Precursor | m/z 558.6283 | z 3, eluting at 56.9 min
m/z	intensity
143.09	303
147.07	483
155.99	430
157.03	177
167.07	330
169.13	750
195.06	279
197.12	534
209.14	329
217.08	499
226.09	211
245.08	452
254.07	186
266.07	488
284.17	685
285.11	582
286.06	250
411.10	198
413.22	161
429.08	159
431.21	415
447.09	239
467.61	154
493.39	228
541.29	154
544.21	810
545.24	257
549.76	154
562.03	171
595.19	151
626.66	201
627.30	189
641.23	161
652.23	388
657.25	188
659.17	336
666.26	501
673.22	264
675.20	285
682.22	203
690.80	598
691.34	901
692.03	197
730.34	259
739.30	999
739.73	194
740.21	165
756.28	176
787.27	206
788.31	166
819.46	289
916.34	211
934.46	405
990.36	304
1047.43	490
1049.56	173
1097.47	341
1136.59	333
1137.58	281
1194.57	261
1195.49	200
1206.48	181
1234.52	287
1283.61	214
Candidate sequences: {"VPPPFSDDKFIFHK": "99%"}
Modifications: none
Elemental formula: C82H116N18O20
Monoisotopic mass: 1672.8613 Da
Matched intensity: 45%
Bond coverage: 12 of 13
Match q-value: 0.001
Neutral mass: 1672.863 Da
Order not fixed by the main ion series: V1-P2
Explained peaks:
143.09	303	none
147.07	483	y1
155.99	430	none
157.03	177	none
167.07	330	none
169.13	750	a2
195.06	279	none
197.12	534	b2
209.14	329	none
217.08	499	none
226.09	211	none
245.08	452	none
254.07	186	none
266.07	488	a3 or y2-H2O
284.17	685	y2
285.11	582	none
286.06	250	none
411.10	198	none
413.22	161	y3-H2O
429.08	159	none
431.21	415	y3
447.09	239	none
467.61	154	y7(2+)
493.39	228	y12(3+)
541.29	154	none
544.21	810	y4
545.24	257	y4 iso1
549.76	154	none
562.03	171	none
595.19	151	none
626.66	201	none
627.30	189	none
641.23	161	none
652.23	388	none
657.25	188	none
659.17	336	none
666.26	501	none
673.22	264	none
675.20	285	none
682.22	203	none
690.80	598	y11(2+)
691.34	901	y5
692.03	197	none
730.34	259	y12-H2O(2+)
739.30	999	y12(2+)
739.73	194	none
740.21	165	none
756.28	176	none
787.27	206	none
788.31	166	none
819.46	289	y6
916.34	211	none
934.46	405	y7
990.36	304	none
1047.43	490	none
1049.56	173	y8
1097.47	341	none
1136.59	333	y9
1137.58	281	y9 iso1
1194.57	261	none
1195.49	200	none
1206.48	181	none
1234.52	287	none
1283.61	214	y10

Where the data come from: Protein digestion was performed with trypsin. The fragments were produced by HCD. The fragment scans are low resolution (about ±0.5 m/z).